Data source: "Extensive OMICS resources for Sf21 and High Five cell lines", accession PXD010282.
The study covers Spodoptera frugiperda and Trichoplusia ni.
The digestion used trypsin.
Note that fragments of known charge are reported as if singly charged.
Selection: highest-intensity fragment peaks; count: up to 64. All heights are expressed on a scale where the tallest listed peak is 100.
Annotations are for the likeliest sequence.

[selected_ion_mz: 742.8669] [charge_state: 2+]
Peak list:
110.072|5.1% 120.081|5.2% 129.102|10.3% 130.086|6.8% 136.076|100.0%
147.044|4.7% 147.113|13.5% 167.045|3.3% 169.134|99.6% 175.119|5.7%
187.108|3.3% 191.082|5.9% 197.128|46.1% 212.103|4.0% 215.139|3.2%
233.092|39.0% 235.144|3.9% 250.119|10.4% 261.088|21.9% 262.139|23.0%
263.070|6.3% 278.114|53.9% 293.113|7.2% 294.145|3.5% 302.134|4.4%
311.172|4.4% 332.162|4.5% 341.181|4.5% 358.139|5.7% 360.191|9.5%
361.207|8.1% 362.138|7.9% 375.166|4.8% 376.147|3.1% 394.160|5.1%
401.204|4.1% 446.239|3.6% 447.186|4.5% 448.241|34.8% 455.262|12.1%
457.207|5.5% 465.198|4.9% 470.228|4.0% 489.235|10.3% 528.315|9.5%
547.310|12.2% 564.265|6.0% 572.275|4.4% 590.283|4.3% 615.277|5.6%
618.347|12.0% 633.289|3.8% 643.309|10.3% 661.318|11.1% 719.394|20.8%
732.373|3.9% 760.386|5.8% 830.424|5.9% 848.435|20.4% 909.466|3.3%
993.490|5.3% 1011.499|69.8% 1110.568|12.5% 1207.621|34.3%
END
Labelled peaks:
129.102 y1-H2O
130.086 y1-NH3
136.076 imm Y
147.113 y1
169.134 int. PV-CO
187.108 int. VS
197.128 int. PV
212.103 int. NP
250.119 a2
261.088 b2-NH3
262.139 y2
278.114 b2
293.113 int. YE
302.134 int. ETA
311.172 int. NPV
358.139 b3-NH3
360.191 int. PVY
361.207 y3
375.166 b3
394.160 int. YET
401.204 int. ETAV
448.241 y4
457.207 b4-NH3
465.198 int. YETA
489.235 int. PVYE
547.310 y5
590.283 int. PVYET
618.347 y6
661.318 int. PVYETA
719.394 y7
830.424 y8-H2O
848.435 y8
993.490 y9-H2O
1011.499 y9
1110.568 y10
1207.621 y11
Hits:
- YNPVYETAVSVDK	99%
PTMs: none; Elemental formula: C67H101N15O23; Theoretical neutral mass: 1483.7195 Da; Explained intensity: 80%; Order not fixed by the main ion series: Y1-N2